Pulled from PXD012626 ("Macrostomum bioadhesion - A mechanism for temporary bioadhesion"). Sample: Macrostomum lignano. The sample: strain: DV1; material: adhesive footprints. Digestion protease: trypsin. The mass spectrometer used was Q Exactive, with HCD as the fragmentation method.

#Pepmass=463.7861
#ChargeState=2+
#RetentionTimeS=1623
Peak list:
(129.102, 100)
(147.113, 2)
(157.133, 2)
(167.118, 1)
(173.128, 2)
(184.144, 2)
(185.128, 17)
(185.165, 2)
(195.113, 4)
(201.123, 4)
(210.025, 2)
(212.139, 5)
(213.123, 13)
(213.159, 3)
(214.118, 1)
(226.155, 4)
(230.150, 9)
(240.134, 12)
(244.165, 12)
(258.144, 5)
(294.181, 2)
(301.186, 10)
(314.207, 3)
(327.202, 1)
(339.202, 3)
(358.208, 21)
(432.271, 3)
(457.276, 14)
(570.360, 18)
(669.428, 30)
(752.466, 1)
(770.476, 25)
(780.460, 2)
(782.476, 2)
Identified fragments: 129.102 is a1; 147.113 is y1; 173.128 is int TV-CO; 185.165 is int VL-CO; 201.123 is int TV; 213.159 is int VL; 214.118 is int VGG; 226.155 is y2-H2O; 230.150 is a2; 240.134 is b2-H2O; 244.165 is y2; 258.144 is b2; 301.186 is y3; 314.207 is int TVL; 327.202 is int LVGG; 339.202 is b3-H2O; 358.208 is y4; 457.276 is y5; 570.360 is y6; 669.428 is y7; 752.466 is y8-H2O; 770.476 is y8; 780.460 is b8
Shortlist:
#1 (cam)-VTVLVGGPK 85%
Modified residues: carbamidomethylation on the N-terminus
Molecular formula: C42H75N11O12
Theoretical neutral mass: 925.5597 Da
Precursor mass error: -2.2 ppm
Explained intensity: 84%
Measured neutral mass: 925.558 Da